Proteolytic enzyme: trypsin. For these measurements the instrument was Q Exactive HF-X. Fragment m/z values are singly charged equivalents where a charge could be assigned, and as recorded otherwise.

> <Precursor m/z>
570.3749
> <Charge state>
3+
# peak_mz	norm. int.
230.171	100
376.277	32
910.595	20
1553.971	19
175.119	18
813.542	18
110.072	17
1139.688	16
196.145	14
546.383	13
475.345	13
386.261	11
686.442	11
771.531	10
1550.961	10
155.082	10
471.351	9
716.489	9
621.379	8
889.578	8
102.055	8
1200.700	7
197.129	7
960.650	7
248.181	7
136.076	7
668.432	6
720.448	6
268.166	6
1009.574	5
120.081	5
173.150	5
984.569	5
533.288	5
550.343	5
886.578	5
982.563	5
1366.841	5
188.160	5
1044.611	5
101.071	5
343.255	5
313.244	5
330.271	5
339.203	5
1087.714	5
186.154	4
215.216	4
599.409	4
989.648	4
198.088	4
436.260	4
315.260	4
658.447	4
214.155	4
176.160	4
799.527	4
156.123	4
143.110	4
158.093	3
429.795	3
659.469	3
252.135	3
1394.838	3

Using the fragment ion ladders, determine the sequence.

The uncharged mass of the precursor at m/z 570.3749 (3+) is 1708.103 Da.

y ladder, read from the C-terminal end, beginning with water plus a proton (19.018):
y1 376.277: +357.259 = K(+229.16)
y2 475.345: +99.068 = V
y3 546.383: +71.038 = A
y4 659.469: +113.086 = L/I
y5 716.489: +57.020 = G
y6 813.542: +97.053 = P
y7 910.595: +97.053 = P
MH+ minus the last y ion: 798.52 = an open gap

b series, N-terminal end first, starting from the mass of a proton (1.007):
b2 471.351: +470.344 = a mass that would fit K(+229.16) + L/I
b3 599.409: +128.058 = Q
b4 686.442: +87.033 = S
b5 799.527: +113.085 = L/I

Result: (470.344 Da)QSLPPGLAVK(tmt), incomplete where a mass is shown. L stands for leucine or isoleucine, which have the same mass.

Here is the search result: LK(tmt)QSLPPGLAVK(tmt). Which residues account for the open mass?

LK(tmt) weighs 470.342, for the gap of 470.344.
Total: 1708.102 Da calculated, 1708.103 Da from the precursor.

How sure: near certain
Peak assignments: Q immonium at 101.071, intact tag at 230.171, internal PPG at 252.135, internal PGL at 268.166, internal PGLA at 339.203, y1 at 376.277, b2 at 471.351, y2 at 475.345, y3 at 546.383, b3 at 599.409, a4 at 658.447, y4 at 659.469, b4-H2O at 668.432, b4 at 686.442, y5 at 716.489, a5 at 771.531, b5 at 799.527, y6 at 813.542, y7 at 910.595